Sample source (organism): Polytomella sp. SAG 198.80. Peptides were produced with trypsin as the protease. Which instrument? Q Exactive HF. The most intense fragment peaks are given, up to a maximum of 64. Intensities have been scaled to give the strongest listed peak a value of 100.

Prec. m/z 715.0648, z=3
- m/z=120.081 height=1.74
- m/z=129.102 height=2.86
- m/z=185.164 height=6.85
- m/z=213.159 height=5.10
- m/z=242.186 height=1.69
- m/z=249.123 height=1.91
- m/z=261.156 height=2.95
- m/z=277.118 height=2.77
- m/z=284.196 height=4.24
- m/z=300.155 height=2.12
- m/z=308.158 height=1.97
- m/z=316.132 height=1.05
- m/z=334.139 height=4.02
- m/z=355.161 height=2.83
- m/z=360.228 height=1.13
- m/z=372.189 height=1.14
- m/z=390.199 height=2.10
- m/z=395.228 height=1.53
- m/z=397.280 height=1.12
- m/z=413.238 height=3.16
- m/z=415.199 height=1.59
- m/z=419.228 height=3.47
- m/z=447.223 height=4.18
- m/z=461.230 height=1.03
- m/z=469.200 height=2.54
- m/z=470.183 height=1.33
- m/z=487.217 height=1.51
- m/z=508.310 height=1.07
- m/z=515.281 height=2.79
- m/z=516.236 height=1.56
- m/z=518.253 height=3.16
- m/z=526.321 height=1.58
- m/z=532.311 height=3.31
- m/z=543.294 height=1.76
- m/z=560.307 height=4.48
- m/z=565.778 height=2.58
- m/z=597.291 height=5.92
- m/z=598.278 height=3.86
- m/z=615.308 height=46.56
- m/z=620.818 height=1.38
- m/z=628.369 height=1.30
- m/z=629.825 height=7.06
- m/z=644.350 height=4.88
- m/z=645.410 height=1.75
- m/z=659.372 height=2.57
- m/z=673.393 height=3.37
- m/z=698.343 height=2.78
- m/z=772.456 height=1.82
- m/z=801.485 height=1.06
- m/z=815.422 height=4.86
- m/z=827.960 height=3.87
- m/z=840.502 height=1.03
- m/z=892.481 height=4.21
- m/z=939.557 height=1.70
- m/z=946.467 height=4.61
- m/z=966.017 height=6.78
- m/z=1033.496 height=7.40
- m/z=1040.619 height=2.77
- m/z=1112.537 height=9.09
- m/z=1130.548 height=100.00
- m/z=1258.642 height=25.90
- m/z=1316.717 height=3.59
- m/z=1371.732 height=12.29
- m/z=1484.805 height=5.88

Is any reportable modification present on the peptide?
None.

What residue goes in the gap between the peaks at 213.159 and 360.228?
The peaks are 147.069 apart, matching phenylalanine (F) with residue mass 147.068.

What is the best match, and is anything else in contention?
VLFEGILLKPSMVTPGAENK - 0.99

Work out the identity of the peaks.
261.156 y2 +NK
390.199 y3 +E
461.230 y4 +A
518.253 y5 +G
615.308 y6 +P
308.158 y6++
815.422 y8 +VT
946.467 y9 +M
1033.496 y10 +S
1130.548 y11 +P
565.778 y11++
1258.642 y12 +K
629.825 y12++
1371.732 y13 +L
1484.805 y14 +L
827.960 y16++ +GI
892.481 y17++ +E
966.017 y18++ +F
644.350 y18+++
213.159 b2 +VL
360.228 b3 +F
659.372 b6 +EGI
772.456 b7 +L
129.102 y1-H2O
372.189 y3-H2O
598.278 y6-NH3
698.343 y7-H2O
1112.537 y11-H2O
620.818 y12-H2O++
185.164 a2
242.186 int(LK)
249.123 int(FE-CO)
277.118 int(FE)
284.196 int(GIL)
300.155 int(EGI)
316.132 int(PSM)
334.139 int(FEG)
355.161 int(PGAE)
397.280 int(GILL)
413.238 int(EGIL)
415.199 int(PSMV)
447.223 int(LFEG)
469.200 int(PGAEN)
120.081 immonium F